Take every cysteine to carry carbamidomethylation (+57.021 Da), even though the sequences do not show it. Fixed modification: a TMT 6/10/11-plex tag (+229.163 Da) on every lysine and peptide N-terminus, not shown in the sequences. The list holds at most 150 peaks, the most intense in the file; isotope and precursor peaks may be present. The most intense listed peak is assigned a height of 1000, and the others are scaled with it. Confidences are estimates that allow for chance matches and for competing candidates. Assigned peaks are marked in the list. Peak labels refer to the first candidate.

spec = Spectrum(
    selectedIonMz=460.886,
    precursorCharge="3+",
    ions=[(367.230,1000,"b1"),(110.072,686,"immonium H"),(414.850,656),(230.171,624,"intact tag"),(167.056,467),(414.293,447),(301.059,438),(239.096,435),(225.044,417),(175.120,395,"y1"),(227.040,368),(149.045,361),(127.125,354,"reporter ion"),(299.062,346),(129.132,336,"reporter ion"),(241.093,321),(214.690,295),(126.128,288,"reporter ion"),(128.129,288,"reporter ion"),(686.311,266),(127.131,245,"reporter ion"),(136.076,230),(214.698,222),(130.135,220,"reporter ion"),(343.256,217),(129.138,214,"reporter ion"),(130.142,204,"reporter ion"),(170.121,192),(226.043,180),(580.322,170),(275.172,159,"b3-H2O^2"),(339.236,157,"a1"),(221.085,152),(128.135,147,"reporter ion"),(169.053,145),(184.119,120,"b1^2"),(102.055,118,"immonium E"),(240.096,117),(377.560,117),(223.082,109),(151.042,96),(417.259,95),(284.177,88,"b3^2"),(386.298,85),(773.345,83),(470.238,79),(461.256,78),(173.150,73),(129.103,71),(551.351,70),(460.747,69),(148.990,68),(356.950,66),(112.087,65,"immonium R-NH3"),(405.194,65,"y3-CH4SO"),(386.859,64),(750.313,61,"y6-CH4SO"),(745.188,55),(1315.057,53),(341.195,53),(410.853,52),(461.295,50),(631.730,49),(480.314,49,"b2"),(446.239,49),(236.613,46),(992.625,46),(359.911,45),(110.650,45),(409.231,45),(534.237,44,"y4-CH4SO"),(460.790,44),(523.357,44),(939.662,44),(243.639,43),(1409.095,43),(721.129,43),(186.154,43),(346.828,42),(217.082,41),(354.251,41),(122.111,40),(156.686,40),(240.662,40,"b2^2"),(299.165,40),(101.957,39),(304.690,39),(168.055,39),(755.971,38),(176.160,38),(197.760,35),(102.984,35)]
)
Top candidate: HLSSEEM[+15.9949]M[+15.9949]R [80%]

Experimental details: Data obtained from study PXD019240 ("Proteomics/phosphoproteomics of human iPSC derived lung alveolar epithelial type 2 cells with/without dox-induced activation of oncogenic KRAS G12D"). Sample origin: Homo sapiens. Recorded for this sample: strain: iPSC line with NKX2-1 GFP and SFTPC tdTomato reporters; material: iPSC-derived alveolar epithelial type 2 cells; genotype: doxycycline-inducible KRAS G12D in AAVS1; extract: whole proteome; tmt mix: doxycycline vs vehicle. The digest was prepared with trypsin. The experiment used Q Exactive HF-X as its mass spectrometer. Peaks come from MaxQuant's processed lists, in which most multiply charged fragments are given as 1+.